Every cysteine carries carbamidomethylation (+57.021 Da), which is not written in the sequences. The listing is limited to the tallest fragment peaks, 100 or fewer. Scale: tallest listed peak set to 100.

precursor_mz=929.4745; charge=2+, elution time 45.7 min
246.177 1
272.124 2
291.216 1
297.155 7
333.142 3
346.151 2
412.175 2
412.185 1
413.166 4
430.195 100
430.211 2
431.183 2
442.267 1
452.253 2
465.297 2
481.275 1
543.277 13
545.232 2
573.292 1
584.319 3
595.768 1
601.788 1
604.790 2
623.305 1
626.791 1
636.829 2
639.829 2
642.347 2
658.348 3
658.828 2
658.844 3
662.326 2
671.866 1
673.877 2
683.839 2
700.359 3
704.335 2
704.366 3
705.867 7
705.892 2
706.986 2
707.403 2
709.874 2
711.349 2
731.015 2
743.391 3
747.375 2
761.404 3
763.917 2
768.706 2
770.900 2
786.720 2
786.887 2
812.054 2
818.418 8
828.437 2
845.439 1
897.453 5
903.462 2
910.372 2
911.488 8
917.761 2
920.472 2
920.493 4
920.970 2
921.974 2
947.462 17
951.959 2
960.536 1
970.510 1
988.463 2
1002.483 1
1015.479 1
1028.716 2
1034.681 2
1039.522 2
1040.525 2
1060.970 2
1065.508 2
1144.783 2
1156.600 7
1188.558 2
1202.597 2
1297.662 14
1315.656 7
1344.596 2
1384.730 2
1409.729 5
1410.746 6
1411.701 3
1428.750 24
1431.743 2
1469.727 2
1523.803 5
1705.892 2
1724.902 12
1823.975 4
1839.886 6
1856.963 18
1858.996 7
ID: LLYGHYAEPLGTLPQAD [99%]
Precursor mass error: +1.9 ppm; Explained intensity: 58%; Bonds covered: 9 of 16
Explained peaks:
m/z 333.142: y3 +QAD
m/z 430.195: y4 +P
m/z 543.277: y5 +L
m/z 911.488: y9
m/z 1040.525: y10 +E
m/z 1411.701: y13 +HYA
m/z 584.319: b5
m/z 747.375: b6 +Y
m/z 818.418: b7 +A
m/z 947.462: b8 +E
m/z 1315.656: b12
m/z 658.348: b12^2+
m/z 1428.750: b13 +L
m/z 1724.902: b16 +PQA
m/z 412.185: y4-H2O
m/z 413.166: y4-NH3
m/z 1297.662: b12-H2O
m/z 1410.746: b13-H2O
m/z 705.867: b13-H2O^2+
m/z 920.472: parent-H2O^2+
m/z 920.970: parent-NH3^2+
m/z 297.155: internal PQA
m/z 658.844: b12^2+ isotope

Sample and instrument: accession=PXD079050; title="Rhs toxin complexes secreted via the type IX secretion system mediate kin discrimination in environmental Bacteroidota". The sample was obtained from Chryseobacterium nematophagum. Proteins were proteolysed with trypsin. The spectra were recorded on timsTOF HT.